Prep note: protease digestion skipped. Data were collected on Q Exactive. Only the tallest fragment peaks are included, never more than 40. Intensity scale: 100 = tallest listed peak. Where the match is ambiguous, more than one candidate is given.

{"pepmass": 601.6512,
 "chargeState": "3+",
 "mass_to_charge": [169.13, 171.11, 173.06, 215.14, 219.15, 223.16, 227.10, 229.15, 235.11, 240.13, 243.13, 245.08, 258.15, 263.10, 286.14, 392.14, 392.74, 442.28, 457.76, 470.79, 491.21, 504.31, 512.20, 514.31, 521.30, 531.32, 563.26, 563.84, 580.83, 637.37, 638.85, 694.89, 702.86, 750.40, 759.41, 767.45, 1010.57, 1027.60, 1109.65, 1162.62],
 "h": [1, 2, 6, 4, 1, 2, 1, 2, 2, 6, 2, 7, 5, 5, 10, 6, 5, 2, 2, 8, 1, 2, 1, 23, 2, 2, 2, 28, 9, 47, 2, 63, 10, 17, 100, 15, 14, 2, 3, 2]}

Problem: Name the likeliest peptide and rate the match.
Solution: DGIEDFVSGVPRAARTL - very high, 99%

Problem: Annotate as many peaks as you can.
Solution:
  171.11 int. GI
  173.06 b2
  215.14 y2-18
  235.11 int. DF-28
  243.13 int. IE
  245.08 int. ED
  258.15 a3
  263.10 int. DF
  286.14 b3
  392.14 int. EDF
  392.74 y7(2+)
  442.28 y8(2+)
  470.79 y9(2+)
  491.21 int. EDFV
  512.20 b5-18
  514.31 y10(2+)
  531.32 y5
  563.84 y11(2+)
  637.37 y12(2+)
  694.89 y13(2+)
  750.40 y14-18(2+)
  759.41 y14(2+)
  767.45 y7-17
  1010.57 y10-17
  1027.60 y10
  1109.65 y11-17

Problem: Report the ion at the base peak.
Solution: mz=759.41; ion=y14(2+); description=the last 14 residues (EDFVSGVPRAARTL), charge 2+

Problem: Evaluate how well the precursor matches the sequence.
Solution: Theoretical m/z = 601.6514, thus error = -0.3 ppm.